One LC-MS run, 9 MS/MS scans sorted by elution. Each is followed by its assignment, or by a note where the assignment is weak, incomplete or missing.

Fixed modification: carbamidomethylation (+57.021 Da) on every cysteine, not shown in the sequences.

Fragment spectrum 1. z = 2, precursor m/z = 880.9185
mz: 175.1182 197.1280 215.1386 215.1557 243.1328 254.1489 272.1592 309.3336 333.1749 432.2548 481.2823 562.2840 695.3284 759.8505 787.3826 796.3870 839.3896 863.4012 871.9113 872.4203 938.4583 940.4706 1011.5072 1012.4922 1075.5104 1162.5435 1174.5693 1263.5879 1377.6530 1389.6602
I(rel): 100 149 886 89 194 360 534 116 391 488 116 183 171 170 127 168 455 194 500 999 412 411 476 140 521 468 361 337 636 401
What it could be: no confident match

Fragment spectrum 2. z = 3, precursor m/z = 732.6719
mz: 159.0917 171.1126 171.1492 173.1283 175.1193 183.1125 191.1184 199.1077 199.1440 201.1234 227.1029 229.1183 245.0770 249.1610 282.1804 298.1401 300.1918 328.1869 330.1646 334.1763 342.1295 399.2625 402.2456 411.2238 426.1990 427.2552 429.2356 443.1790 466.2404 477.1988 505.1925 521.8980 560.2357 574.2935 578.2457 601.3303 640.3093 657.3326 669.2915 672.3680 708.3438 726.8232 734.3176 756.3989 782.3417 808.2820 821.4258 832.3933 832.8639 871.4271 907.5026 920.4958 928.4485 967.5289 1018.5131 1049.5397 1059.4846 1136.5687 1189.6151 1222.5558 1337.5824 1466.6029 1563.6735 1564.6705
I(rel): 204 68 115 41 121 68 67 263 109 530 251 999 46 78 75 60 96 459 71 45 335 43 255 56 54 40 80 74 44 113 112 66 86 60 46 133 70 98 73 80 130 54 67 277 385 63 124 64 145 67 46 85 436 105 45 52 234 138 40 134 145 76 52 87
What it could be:
#1 AFPEAQVYGCDFHAPSIER selected as M+2	low
Assignments:
175.12,y1
601.33,y5
672.37,y6
191.12,a2

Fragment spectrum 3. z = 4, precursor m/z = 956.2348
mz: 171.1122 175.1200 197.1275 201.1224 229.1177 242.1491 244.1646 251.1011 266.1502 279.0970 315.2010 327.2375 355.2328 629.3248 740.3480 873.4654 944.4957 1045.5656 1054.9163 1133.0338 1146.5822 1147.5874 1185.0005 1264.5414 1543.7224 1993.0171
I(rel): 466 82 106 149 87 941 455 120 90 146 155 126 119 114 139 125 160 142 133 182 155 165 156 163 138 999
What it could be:
#1 AVALPVSVPSHCELM(ox)RPAAEQFAASVESLQWQAPK selected as M+1	low
Assignments:
244.16,y2
315.20,y3
171.11,b2
242.15,b3
355.23,b4
327.24,a4

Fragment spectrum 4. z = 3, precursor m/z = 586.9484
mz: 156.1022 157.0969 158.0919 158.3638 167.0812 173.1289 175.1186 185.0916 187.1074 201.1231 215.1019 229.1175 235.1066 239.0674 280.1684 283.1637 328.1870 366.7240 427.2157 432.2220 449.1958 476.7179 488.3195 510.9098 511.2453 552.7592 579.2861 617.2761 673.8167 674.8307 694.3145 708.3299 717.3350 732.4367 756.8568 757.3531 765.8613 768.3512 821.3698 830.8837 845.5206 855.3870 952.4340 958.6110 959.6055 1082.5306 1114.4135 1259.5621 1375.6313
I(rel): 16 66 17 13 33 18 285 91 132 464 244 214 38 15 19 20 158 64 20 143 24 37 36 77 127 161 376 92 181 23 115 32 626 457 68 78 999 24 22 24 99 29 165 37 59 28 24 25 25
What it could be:
#1 VEPSLEAAFVDFGAER with a sodium ion in place of a proton (+21.982 Da); the site is not settled	fairly high
Assignments:
175.12,y1
432.22,y4
579.29,y5
694.31,y6
1082.53,y10
617.28,y11^2
673.82,y12^2
717.34,y13^2
765.86,y14^2
510.91,y14^3
229.12,b2
158.09,y1-NH3
708.33,y13-H2O^2
756.86,y14-H2O^2
757.35,y14-NH3^2
821.37,y15-H2O^2
201.12,a2
157.10,int. PS-CO
167.08,int. PS-H2O
185.09,int. PS
187.11,int. VD-CO
215.10,int. VD
427.22,int. EPSL
449.20,int. PSLE(na)
511.25,y14^3 isotope

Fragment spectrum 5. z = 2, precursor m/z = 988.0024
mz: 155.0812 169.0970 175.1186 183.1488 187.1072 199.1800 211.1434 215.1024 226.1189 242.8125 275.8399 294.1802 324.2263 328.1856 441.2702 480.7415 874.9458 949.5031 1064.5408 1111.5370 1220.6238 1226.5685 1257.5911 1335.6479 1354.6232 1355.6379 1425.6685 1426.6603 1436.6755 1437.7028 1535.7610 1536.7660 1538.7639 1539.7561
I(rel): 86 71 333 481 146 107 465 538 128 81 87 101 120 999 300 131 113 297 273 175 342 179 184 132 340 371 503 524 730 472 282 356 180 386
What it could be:
#1 GPAPILAQDYEVTAEMLR selected as M+1	fairly high
Assignments:
175.12,y1
1111.54,y9
1226.57,y10
1354.62,y11
1425.67,y12
1538.76,y13
874.95,y15^2
155.08,b2
226.12,b3
324.23,int. PIL
1355.64,y11 isotope
1426.66,y12 isotope
1539.76,y13 isotope

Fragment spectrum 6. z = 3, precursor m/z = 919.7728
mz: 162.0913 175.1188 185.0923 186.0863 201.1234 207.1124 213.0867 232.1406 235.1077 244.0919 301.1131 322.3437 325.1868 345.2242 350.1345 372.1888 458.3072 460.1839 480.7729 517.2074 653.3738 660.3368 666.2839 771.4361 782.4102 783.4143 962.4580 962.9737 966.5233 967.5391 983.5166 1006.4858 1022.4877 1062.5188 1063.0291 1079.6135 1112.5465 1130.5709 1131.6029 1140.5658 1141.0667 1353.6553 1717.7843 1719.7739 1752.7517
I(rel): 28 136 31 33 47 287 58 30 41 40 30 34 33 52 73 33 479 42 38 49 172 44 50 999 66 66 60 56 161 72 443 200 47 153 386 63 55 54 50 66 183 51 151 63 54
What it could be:
#1 SFDGAGVLSPFVNADQFPDPTDIGIR with a sodium ion in place of a proton (+21.982 Da) (unlocalised)	low
Assignments:
175.12,y1
345.22,y3
458.31,y4
771.44,y7
983.52,y9
962.46,y17^2
1062.52,y19^2
1140.57,y21^2
235.11,b2
350.13,b3
460.18,b5-H2O
517.21,b6-H2O
207.11,a2
185.09,int. SP
186.09,int. NA
201.12,int. LS
213.09,int. PD
244.09,int. DGA
301.11,int. DGAG
666.28,int. PFVNAD(na)

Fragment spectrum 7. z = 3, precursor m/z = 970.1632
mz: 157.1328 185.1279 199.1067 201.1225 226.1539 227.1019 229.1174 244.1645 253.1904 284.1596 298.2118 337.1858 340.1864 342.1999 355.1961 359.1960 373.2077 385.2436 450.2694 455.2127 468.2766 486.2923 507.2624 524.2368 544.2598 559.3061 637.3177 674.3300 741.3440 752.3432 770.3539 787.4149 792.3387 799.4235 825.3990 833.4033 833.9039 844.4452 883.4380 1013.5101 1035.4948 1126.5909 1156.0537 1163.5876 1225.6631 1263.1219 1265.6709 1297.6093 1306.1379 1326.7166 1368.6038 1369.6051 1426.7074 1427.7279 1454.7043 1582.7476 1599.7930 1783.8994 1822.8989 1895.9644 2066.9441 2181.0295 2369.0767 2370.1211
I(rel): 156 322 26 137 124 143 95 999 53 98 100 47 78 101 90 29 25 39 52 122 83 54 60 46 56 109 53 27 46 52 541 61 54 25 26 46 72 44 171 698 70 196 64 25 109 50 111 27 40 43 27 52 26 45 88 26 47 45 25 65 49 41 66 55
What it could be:
#1 LAISTLEDLANGSFQTVIPEIDSLDPK and a sodium ion in place of a proton (+21.982 Da), position not fixed by the fragments	fairly high
Assignments:
244.16,y2
359.20,y3
559.31,y5
674.33,y6
787.41,y7
1013.51,y9
507.26,y9^2
1126.59,y10
1225.66,y11
1326.72,y12
1306.14,y24^2
185.13,b2
298.21,b3
385.24,b4
486.29,b5
1163.59,b11
1454.70,b14
1895.96,b18
226.15,y2-H2O
1297.61,y24-NH3^2
468.28,b5-H2O
157.13,a2
1426.71,a14
199.11,int. PE-CO
201.12,int. IS
227.10,int. PE
229.12,int. ID
340.19,int. IPE
373.21,int. AIST
455.21,int. PEID

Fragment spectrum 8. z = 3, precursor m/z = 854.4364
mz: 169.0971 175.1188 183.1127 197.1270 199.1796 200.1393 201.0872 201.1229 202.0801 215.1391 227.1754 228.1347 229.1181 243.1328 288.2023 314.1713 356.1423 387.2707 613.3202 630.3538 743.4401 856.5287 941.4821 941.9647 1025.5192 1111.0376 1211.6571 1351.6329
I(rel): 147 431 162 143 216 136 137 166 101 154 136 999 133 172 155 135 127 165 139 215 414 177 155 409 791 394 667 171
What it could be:
#1 LNIGNPAPFGFEAPEEILQDVIR and a sodium ion in place of a proton (+21.982 Da), position not fixed by the fragments	fairly high
Assignments:
175.12,y1
288.20,y2
387.27,y3
630.35,y5
743.44,y6
856.53,y7
1211.66,y10
941.48,y16^2
1025.52,y18^2
1111.04,y20^2
228.13,b2
613.32,y5-NH3
200.14,a2
169.10,int. PA
199.18,int. IL-CO
215.14,int. EI-CO
227.18,int. IL
243.13,int. EI
356.14,int. PEE

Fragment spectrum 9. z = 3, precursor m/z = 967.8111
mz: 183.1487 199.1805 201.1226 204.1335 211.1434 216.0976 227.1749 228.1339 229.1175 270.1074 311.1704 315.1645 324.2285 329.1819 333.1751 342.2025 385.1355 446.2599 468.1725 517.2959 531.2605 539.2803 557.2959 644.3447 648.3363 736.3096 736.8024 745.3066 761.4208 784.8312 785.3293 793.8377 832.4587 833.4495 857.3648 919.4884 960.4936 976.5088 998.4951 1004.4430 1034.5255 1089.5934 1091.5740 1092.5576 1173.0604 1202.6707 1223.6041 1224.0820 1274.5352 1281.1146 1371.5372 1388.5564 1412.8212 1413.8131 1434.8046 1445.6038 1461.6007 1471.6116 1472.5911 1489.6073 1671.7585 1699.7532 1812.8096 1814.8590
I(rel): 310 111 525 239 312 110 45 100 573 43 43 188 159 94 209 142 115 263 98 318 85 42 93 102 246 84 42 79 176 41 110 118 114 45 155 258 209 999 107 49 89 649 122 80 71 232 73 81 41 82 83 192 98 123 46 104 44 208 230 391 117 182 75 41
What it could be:
#1 DLLNTYDFPGDDTPIIIGSALMALEGK, carrying a sodium ion in place of a proton (+21.982 Da) at an undetermined site	fairly high
Assignments:
204.13,y2
333.18,y3
446.26,y4
517.30,y5
648.34,y6
761.42,y7
832.46,y8
919.49,y9
976.51,y10
1089.59,y11
1202.67,y12
1412.82,y14
1173.06,y22^2
1223.60,y23^2
229.12,b2
342.20,b3
557.30,b5
857.36,b7
1004.44,b8
1388.56,b12
1489.61,b13
1699.75,b15
1812.81,b16
315.16,y3-H2O
539.28,b5-H2O
1371.54,b12-NH3
1471.61,b13-H2O
1472.59,b13-NH3
201.12,a2
1461.60,a13
183.15,int. PI-CO
199.18,int. LL-CO
211.14,int. PI
216.10,int. NT
227.17,int. LL
228.13,int. LN
270.11,int. PGD
311.17,int. LNT-H2O
324.23,int. PII
329.18,int. LNT
385.14,int. PGDD
1413.81,y14 isotope

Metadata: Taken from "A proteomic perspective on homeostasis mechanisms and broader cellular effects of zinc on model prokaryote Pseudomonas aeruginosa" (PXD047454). Sample source (organism): Pseudomonas aeruginosa PAO1. Conditions of this sample: material: cells; medium: M9 minimal medium; time: 16 h (mid-log phase). Enzyme: trypsin. Data were collected on Q Exactive.